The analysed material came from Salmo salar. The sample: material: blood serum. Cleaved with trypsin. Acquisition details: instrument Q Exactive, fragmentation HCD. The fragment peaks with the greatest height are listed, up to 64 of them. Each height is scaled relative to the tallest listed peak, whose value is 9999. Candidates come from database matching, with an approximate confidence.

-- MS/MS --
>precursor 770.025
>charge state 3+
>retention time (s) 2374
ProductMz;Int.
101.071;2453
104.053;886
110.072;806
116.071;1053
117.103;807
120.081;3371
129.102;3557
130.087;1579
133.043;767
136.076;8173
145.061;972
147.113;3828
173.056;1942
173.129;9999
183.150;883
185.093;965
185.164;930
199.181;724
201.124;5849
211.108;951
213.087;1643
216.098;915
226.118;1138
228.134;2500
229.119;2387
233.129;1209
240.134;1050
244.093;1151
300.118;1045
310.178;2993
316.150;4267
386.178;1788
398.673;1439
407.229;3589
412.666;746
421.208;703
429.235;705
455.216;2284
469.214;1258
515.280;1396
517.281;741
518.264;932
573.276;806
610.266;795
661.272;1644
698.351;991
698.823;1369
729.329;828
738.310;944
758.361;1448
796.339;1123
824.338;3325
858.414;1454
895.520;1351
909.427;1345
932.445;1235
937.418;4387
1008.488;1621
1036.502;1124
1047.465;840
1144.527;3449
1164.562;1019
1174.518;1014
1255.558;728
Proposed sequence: GGRDSGMYLVQPDSFYQPYK
Probability: 99%
Not ruled out: none close
Mods: none | Chemical formula: C104H150N26O32S | Calculated mass: 2307.0630 Da | Explained intensity: 56% | Bonds covered: 12 of 19
Explained peaks: 147.113 y1, 310.178 y2, 407.229 y3, 698.351 y5, 932.445 y7, 1047.465 y8, 1144.527 y9, 386.178 b4, 661.272 b7, 824.338 b8, 412.666 b8^2+, 937.418 b9, 469.214 b9^2+, 1036.502 b10, 1164.562 b11, 129.102 y1-18, 130.087 y1-17, 518.264 y4-17, 1255.558 y10-17, 909.427 y15-18^2+, 796.339 a8, 1008.488 a10, 145.061 internal SG, 185.093 internal PD-28, 213.087 internal PD, 226.118 internal QP, 228.134 internal VQ, 300.118 internal PDS, 738.310 internal PDSFYQ, 101.071 immonium Q, 104.053 immonium M, 120.081 immonium F, 136.076 immonium Y